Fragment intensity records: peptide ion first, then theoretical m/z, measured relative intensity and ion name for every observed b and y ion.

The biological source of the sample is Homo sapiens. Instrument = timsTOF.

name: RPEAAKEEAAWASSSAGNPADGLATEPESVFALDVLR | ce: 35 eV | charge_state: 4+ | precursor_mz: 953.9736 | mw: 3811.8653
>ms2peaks
288.203 28 = y2
502.298 86 = y4
527.270 68 = b10++
615.382 89 = y5
620.309 26 = b11++
623.346 100 = y11++
655.828 94 = b12++
686.420 86 = y6
773.909 49 = y14++
821.895 38 = b16++
833.488 65 = y7
850.405 18 = b17++
858.962 70 = y16++
907.427 73 = b18++
911.458 8 = b8
932.556 40 = y8
991.472 62 = b20++
1000.520 60 = y19++
1048.985 95 = b21++
1077.496 49 = b22++
1121.571 38 = y22++
1134.038 65 = b23++
1169.557 84 = b24++
1245.684 36 = y11
1284.602 44 = b26++
1475.774 43 = y13
$$$$

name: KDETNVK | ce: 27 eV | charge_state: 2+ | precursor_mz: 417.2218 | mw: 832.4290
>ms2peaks
360.224 100 = y3
461.272 40 = y4
474.219 82 = b4
588.262 77 = b5
590.314 61 = y5
687.331 84 = b6
705.341 78 = y6
$$$$

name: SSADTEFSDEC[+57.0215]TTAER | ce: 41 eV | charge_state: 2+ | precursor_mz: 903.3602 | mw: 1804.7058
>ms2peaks
304.162 28 = y2
361.135 100 = b4
375.199 23 = y3
462.183 31 = b5
476.246 46 = y4
577.294 48 = y5
591.226 14 = b6
737.325 15 = y6
738.294 54 = b7
825.326 19 = b8
866.367 37 = y7
940.353 22 = b9
981.394 65 = y8
1068.426 56 = y9
1069.396 25 = b10
1215.495 40 = y10
1445.585 38 = y12
$$$$

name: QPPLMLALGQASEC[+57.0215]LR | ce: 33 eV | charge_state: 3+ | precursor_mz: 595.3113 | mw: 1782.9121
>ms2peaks
289.142 47 = y4++
448.234 100 = y3
577.276 48 = y4
664.308 26 = y5
735.345 68 = y6
751.417 50 = b7
863.404 24 = y7
$$$$

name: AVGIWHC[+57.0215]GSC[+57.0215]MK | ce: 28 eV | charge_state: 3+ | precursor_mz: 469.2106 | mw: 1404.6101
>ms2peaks
278.153 32 = y2
438.184 25 = y3
440.167 100 = y7++
525.216 46 = y4
533.207 89 = y8++
582.237 47 = y5
589.749 42 = y9++
618.260 70 = y10++
667.794 62 = y11++
742.268 60 = y6
879.327 46 = y7
1065.406 16 = y8
$$$$

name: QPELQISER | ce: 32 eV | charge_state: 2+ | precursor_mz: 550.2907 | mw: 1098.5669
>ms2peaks
355.161 68 = b3
391.194 78 = y3
468.245 79 = b4
632.336 100 = y5
745.420 75 = y6
874.463 82 = y7
971.516 81 = y8
$$$$